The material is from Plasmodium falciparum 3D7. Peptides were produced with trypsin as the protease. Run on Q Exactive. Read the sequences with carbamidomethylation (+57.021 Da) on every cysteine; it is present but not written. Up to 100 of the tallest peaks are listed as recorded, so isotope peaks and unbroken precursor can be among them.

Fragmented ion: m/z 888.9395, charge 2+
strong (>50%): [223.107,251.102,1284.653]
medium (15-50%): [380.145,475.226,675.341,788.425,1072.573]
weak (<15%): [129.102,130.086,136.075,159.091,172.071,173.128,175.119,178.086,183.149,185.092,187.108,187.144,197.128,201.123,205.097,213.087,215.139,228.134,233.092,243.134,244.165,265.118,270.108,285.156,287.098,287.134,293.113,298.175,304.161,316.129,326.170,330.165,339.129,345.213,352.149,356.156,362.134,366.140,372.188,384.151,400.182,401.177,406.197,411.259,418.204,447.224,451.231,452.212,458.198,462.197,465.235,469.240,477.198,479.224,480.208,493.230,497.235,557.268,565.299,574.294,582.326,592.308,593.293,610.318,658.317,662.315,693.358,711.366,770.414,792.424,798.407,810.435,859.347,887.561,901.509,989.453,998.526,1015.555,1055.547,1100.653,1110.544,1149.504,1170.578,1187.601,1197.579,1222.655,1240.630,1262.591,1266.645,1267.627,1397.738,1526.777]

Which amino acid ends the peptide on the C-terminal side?
R, arginine.

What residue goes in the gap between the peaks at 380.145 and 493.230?
The gap equals 113.085 and corresponds to leucine or isoleucine (L/I), which has a residue mass of 113.084.

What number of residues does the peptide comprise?
A total of 16 residues.

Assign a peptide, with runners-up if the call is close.
SYELPDGNIITVGNER
Chance of being right: 99%

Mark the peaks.
y12 (1284.653); a2 (223.107); b2 (251.102); b3 (380.145); y10 (1072.573); y6 (675.341); y7 (788.425); y4 (475.226); PDGN internal (384.151); y11 (1187.601); y8 (901.509); PDGNI internal (497.235); y5 (574.294); y13 (1397.738); Y immonium (136.075); y1 (175.119); IT internal (215.139); PD internal (213.087); PDGNII internal (610.318); y9 (1015.555); y12-H2O (1266.645); PDG internal (270.108); YE internal (293.113); IT-H2O internal (197.128); a3 (352.149); b3-H2O (362.134); y14 (1526.777); EL internal (243.134); b4 (493.230); PD-CO internal (185.092); TV internal (201.123); y3-NH3 (401.177); y2 (304.161); y4-NH3 (458.198); y11-NH3 (1170.578); y12-NH3 (1267.627); y6-NH3 (658.317); b9 (989.453); YEL internal (406.197); y10-NH3 (1055.547); a4 (465.235); y2-NH3 (287.134); TV-CO internal (173.128); GNI internal (285.156); DGN internal (287.098); b8-NH3 (859.347); y7-H2O (770.414); y5-NH3 (557.268); y9-NH3 (998.526); IT-CO internal (187.144); y3 (418.204); GN internal (172.071); NI internal (228.134); b2-H2O (233.092); TVGN internal (372.188); YE-CO internal (265.118); LPD internal (326.170); DGNI internal (400.182)

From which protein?
Actin-1 (ACT1, Q8I4X0), residues 240 to 255.

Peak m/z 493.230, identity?
Peak m/z 493.230 -> b4: the first 4 residues (SYEL), charge 1+.

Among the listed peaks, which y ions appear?
y1, y2, y3, y4, y5, y6, y7, y8, y9, y10, y11, y12, y13 and y14.

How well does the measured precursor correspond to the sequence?
m/z calculated: 888.9418. Resulting error: -2.6 ppm.